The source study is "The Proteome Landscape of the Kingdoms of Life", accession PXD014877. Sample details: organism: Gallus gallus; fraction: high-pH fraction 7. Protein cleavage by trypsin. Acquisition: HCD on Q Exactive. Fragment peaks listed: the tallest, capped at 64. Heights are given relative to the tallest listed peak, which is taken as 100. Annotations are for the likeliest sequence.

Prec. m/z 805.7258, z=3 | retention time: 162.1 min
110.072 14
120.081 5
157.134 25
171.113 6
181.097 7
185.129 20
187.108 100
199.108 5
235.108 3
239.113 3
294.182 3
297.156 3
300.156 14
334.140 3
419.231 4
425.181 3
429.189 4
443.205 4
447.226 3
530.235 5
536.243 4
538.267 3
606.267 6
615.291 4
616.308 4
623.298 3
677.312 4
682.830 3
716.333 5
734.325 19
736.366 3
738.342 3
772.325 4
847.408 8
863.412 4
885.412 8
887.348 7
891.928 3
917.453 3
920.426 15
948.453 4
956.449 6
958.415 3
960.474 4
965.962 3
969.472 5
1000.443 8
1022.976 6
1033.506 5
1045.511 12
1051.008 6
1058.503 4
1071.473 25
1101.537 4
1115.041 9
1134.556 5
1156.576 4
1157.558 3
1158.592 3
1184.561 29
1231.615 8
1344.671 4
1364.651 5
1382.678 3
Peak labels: y2 187.108, b11 1184.561, b10 1071.473, a2 157.134, b2 185.129, y8 920.426, immonium H 110.072, b3 300.156, b20^2 1115.041, y11 1231.615, b8 885.412, int. PT-H2O 181.097, b9 956.449, b19^2 1051.008, int. LG 171.113, int. PT 199.108, immonium F 120.081, b13-H2O 1364.651, y10 1134.556, y9 1033.506, int. THYQ 530.235, y6 716.333, b18^2 969.472, y19^2 1058.503, y5 615.291, int. HYQ 429.189, b18-H2O^2 960.474, b8^2 443.205, b10^2 536.243, y7 863.412, a4 419.231, y11^2 616.308, b17-H2O^2 891.928, int. TH 239.113, b13 1382.678, y3-H2O 297.156, int. ADF 334.140, b4 447.226, b13-H2O^2 682.830, int. THAD 425.181
Proposed sequence: LADFAETHADLPTLGFTHYQPA
Reliability: very strong
Precursor error: +0.5 ppm; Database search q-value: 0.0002; From protein: Adenylosuccinate lyase (ADSL, P21265); Position in protein: 143-164; Taxon: Gallus gallus; Specificity: one end was not made by the enzyme; Order taken from the database: L1-A2, A5-H8, P21-A22